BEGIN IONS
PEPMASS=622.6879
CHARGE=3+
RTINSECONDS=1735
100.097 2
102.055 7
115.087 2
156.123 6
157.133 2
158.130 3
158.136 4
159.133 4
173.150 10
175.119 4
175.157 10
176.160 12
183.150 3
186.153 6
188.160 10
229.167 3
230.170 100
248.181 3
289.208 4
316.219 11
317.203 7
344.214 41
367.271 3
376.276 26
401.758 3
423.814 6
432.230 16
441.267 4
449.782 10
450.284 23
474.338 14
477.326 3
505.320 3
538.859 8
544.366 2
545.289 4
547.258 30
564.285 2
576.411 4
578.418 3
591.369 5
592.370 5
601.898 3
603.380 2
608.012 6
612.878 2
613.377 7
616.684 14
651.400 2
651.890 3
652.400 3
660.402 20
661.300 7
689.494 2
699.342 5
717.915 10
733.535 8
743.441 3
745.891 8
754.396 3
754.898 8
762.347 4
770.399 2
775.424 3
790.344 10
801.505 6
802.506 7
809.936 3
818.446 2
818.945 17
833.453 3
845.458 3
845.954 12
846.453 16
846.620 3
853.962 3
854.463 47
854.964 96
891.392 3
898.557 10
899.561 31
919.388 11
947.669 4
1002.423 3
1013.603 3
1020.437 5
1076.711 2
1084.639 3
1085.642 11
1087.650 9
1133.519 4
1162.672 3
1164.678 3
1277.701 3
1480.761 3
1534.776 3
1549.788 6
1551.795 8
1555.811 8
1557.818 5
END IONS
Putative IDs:
#1 (+229.16)-SDDNEETIK(+229.16)K(+229.16) (confident, 99%)
Mods: a TMT 6/10/11-plex tag on the N-terminus, a TMT 6/10/11-plex tag on K9 and a TMT 6/10/11-plex tag on K10
Share of listed intensity explained: 38%
Bond coverage: 9 of 9
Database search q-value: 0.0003
From protein: Adenylate kinase isoenzyme 1 (AK1, I3KCM4)
Precursor neutral mass: 1865.042 Da
Matched peaks: 102.055 imm. E; 230.170 tag ion; 289.208 a1; 317.203 b1; 367.271 y2 2+; 376.276 y1; 423.814 y3 2+; 432.230 b2; 474.338 y4 2+; 538.859 y5 2+; 547.258 b3; 603.380 y6 2+; 616.684 precursor-H2O 3+; 651.400 y7-H2O 2+; 651.890 y7-NH3 2+; 660.402 y7 2+; 661.300 b4; 717.915 y8 2+; 733.535 y2; 745.891 b9 2+; 762.347 a5; 775.424 y9 2+; 790.344 b5; 846.620 y3; 891.392 a6; 919.388 b6; 947.669 y4; 1002.423 b7-H2O; 1020.437 b7; 1076.711 y5; 1133.519 b8

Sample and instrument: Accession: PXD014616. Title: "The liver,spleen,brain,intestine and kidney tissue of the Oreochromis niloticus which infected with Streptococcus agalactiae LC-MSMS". The sample was obtained from Oreochromis niloticus niloticus. Sample conditions: fraction: 5. Enzyme: trypsin. Peptides were fragmented with HCD and the spectra were recorded on Q Exactive.